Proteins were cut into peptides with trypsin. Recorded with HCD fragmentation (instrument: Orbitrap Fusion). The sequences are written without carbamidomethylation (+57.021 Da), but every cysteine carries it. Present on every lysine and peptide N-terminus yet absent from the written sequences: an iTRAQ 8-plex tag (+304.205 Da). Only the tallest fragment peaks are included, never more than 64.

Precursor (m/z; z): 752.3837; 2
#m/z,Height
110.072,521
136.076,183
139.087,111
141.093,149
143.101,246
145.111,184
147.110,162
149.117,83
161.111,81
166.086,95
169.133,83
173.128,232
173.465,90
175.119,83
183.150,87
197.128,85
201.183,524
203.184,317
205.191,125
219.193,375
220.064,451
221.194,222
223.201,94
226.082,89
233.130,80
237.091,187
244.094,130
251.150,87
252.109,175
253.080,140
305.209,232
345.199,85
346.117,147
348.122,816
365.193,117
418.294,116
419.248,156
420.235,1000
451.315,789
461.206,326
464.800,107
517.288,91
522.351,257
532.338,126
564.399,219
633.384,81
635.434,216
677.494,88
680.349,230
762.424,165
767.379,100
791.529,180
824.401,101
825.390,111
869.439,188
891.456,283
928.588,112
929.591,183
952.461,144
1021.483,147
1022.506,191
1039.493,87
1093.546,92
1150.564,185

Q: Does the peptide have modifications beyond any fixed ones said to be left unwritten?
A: No, nothing to report.

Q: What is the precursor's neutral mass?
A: A neutral mass of 1502.753 Da follows from (m/z − 1.00728) × 2.

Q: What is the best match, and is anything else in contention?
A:
1. DPYSGQSVSLF - 99%

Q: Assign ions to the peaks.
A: 136.08 imm. Y; 166.09 y1; 305.21 tag ion; 420.24 b1; 517.29 b2; 680.35 b3; 767.38 b4; 824.40 b5; 952.46 b6; 1021.48 b7-H2O; 1039.49 b7

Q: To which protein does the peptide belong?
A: Plectin (A0A8D0NHE9), residues 3866 to 3876; the same sequence is also encoded elsewhere (other genes: 27).

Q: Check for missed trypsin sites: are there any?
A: None present.